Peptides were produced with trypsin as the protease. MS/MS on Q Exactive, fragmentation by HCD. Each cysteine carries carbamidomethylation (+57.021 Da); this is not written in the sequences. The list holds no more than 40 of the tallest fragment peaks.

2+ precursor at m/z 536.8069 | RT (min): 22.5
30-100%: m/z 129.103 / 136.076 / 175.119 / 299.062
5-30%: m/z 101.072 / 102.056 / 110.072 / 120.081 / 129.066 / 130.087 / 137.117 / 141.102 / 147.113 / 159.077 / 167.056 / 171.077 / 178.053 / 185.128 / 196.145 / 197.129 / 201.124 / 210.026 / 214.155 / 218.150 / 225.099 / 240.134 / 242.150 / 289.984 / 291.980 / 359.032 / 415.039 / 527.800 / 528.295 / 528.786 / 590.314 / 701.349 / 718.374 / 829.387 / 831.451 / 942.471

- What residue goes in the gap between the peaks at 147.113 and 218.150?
  The observed gap, 71.037, agrees with the residue mass of alanine (A), 71.037.

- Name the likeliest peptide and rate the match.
  QLLQDEKAK
Estimated confidence: firm, 99%

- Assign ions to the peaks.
  - 147.113: y1
- 218.150: y2
- 590.314: y5
- 718.374: y6
- 831.451: y7
- 242.150: b2
- 129.103: y1-H2O
- 130.087: y1-NH3
- 201.124: y2-NH3
- 701.349: y6-NH3
- 101.072: a1
- 214.155: a2
- 527.800: prec-H2O^2+
- 528.295: prec-NH3^2+
- 102.056: immonium E

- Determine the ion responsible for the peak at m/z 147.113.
  Ion: y1. m/z: 147.113. Corresponds to the last residue (K), charge 1+.

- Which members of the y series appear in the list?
  y1, y2, y5, y6 and y7.

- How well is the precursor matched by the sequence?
  The calculated m/z is 536.8035, so the error is +6.4 ppm.